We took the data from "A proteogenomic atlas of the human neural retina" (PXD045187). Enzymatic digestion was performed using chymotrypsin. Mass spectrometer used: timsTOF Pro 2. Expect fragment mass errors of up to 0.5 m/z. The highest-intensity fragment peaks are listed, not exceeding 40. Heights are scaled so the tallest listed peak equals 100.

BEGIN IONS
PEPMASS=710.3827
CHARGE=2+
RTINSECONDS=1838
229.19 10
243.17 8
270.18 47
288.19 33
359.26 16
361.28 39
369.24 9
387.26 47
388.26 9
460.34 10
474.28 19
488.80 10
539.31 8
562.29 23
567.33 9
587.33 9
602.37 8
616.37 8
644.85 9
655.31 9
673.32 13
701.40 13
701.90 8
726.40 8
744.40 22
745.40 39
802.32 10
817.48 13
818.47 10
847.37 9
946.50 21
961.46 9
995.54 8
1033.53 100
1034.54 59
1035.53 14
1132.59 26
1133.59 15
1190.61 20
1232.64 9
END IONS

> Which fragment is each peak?
y3 361.28
y4 460.34
y7 817.48
y8 946.50
y9 1033.53
y10 1132.59
y11(2+) 616.37
b3 288.19
b4 387.26
b5 474.28
b8 847.37
b12(2+) 644.85
y2-NH3 243.17
b3-H2O 270.18
b4-H2O 369.24
a4 359.26
p-H2O(2+) 701.40
b4 iso1 388.26
y9 iso1 1034.54
y10 iso1 1133.59

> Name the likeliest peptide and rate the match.
STVVSEEDLVTKL
Confidence: 99%

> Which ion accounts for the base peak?
Assignment for m/z 1033.53: y9, i.e. the last 9 residues (SEEDLVTKL), charge 1+.

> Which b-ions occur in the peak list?
b3, b4, b5, b8 and b12.

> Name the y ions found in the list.
y3, y4, y7, y8, y9, y10 and y11.